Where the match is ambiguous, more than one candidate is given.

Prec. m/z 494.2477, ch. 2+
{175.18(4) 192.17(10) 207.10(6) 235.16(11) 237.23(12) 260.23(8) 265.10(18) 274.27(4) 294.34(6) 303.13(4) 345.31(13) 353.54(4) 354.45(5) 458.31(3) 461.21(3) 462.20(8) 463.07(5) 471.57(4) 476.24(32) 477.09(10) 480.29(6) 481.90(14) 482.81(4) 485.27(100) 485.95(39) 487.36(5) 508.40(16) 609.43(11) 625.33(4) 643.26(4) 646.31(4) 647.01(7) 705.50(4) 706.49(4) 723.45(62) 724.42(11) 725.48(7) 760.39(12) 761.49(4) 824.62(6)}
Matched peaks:
| m/z | ion |
|---|---|
| 175.18 | y1+ +R |
| 274.27 | y2+ +V |
| 345.31 | y3+ +A |
| 508.40 | y4+ +Y |
| 609.43 | y5+ +T |
| 723.45 | y6+ +N |
| 824.62 | y7+ +T |
| 265.10 | b2+ +YT |
| 480.29 | b4+ +NT |
| 643.26 | b5+ +Y |
| 705.50 | y6-H2O+ |
| 706.49 | y6-NH3+ |
| 462.20 | b4-H2O+ |
| 625.33 | b5-H2O+ |
| 237.23 | a2+ |
| 485.27 | p-H2O++ |
| 724.42 | y6+ M+1 |
Peptide call: YTNTYAVR
Certainty: firm
Modifications: none | Chemical formula: C44H66N12O14 | Calculated mass: 986.4821 Da | Mass error: -1.3 ppm | Matched intensity: 58% | Protein match: Signal peptide, CUB and EGF-like domain-containing protein 1 (CGI_10004590, K1PHT2) | Organism: Magallana gigas | Precursor neutral mass: 986.481 Da | Residues whose order the peaks leave open: none

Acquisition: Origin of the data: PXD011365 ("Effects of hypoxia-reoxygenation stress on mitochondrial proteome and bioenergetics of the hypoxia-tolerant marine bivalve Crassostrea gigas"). Sample species: Magallana gigas. Recorded for this sample: material: gill mitochondria. Cleavage enzyme: trypsin. Ions fragmented via CID. Low-resolution MS/MS; allow 0.5 m/z on fragment masses.